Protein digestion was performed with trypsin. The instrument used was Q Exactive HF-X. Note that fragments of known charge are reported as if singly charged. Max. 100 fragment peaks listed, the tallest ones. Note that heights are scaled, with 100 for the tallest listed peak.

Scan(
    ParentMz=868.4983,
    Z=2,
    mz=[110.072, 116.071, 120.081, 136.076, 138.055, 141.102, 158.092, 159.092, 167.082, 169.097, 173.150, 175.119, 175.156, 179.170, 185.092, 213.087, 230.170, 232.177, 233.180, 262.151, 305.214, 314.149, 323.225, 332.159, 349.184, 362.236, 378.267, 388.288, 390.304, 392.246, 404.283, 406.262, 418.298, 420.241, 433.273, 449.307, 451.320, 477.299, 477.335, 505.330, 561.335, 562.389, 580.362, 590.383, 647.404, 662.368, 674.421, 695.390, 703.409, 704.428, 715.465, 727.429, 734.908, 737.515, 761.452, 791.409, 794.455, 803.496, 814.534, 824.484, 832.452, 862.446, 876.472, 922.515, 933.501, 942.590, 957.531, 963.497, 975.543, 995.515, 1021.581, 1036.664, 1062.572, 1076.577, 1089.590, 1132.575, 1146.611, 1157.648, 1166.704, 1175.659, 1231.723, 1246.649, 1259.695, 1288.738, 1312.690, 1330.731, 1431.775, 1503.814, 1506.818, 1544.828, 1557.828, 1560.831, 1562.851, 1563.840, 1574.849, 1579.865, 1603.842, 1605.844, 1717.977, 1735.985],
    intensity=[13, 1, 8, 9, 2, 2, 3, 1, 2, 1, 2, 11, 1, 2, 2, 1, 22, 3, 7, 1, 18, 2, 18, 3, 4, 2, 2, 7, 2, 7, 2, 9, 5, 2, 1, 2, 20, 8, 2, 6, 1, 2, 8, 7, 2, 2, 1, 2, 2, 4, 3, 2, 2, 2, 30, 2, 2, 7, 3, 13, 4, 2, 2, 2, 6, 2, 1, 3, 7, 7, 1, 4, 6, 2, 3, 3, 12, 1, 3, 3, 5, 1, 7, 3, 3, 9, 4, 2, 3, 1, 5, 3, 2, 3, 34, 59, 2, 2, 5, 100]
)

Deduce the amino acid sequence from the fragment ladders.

For the precursor at m/z 868.4983 in charge state 2+, the neutral mass is 1734.982 Da.

y fragments, read from the C-terminus, starting with one water and one proton (19.018):
y1 175.119: +156.101 = R
y2 262.151: +87.032 = S
y3 349.184: +87.033 = S
y5 561.335: +212.151 = possibly L/I + V
y6 674.421: +113.086 = L/I
y7 761.452: +87.031 = S
y8 876.472: +115.020 = D
y9 933.501: +57.029 = G
y 1089.590: +156.089 = possibly R, or G + V
y 1146.611: +57.021 = G
y 1259.695: +113.084 = L/I
y 1330.731: +71.036 = A
The gap from the last y ion to the whole peptide (MH+) is 405.26, which corresponds to T with the terminal +304.21

b series, N-terminal end first, starting from the mass of a proton (1.007):
b1 406.262: +405.255 = T with the terminal +304.21
b2 477.299: +71.037 = A
b3 590.383: +113.084 = L/I
b4 647.404: +57.021 = G
b5 704.428: +57.024 = G
b6 803.496: +99.068 = V
b8 975.543: +172.047 = possibly D + G
b9 1062.572: +87.029 = S
b10 1175.659: +113.087 = L/I
b11 1288.738: +113.079 = L/I

From b 1288.738, y 349.184 and the neutral mass: 99.07 = V

Answer: the peptide is (+304.21)-TALGGVGDSLLVSSR, with calculated mass 1734.980 Da. Note that the steps do not separate L from I.

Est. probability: 99%
Peak identities: y1 (175.119), y2 (262.151), y3 (349.184), y5 (561.335), y6 (674.421), y7 (761.452), y8 (876.472), y9 (933.501), y11 (1089.590), y12 (1146.611), y13 (1259.695), y14 (1330.731), b1 (406.262), b2 (477.299), b3 (590.383), b4 (647.404), b5 (704.428), b6 (803.496), b8 (975.543), b9 (1062.572), b10 (1175.659), b11 (1288.738), y1-NH3 (158.092), y3-NH3 (332.159), b8-H2O (957.531), b10-H2O (1157.648), a1 (378.267), a2 (449.307), a3 (562.389), parent (1735.985), tag ion (305.214)